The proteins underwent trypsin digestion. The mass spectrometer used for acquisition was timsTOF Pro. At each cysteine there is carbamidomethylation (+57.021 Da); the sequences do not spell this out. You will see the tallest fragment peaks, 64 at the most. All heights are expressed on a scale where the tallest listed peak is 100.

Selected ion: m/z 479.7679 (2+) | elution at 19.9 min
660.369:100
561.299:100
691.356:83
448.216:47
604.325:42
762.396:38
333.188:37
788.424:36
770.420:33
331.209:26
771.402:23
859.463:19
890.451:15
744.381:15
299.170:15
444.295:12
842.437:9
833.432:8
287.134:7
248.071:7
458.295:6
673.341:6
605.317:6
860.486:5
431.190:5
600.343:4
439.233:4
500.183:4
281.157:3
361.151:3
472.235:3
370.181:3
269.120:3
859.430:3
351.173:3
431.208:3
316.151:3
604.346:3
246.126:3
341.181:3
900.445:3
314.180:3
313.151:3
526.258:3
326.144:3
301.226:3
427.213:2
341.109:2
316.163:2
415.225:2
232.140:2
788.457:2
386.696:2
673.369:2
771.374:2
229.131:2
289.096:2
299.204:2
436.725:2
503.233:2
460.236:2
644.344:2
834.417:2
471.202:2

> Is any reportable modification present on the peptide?
Nope.

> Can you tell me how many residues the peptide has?
Length: 9 residues.

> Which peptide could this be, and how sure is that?
VAQVIDSAR
How sure: 99%

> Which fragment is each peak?
* 229.131 = y2-NH3
* 281.157 = y5 2+
* 299.170 = b3
* 316.151 = int IDS
* 316.163 = y3-NH3
* 333.188 = y3
* 431.190 = y4-NH3
* 448.216 = y4
* 561.299 = y5
* 660.369 = y6
* 770.420 = y7-H2O
* 771.402 = y7-NH3
* 788.424 = y7
* 842.437 = y8-NH3
* 859.463 = y8

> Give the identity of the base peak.
The peak at m/z 660.369 is assigned to y6, which represents the last 6 residues (VIDSAR), charge 1+.

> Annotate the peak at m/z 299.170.
At m/z 299.170: b3, corresponding to the first 3 residues (VAQ), charge 1+.

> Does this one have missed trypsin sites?
None present.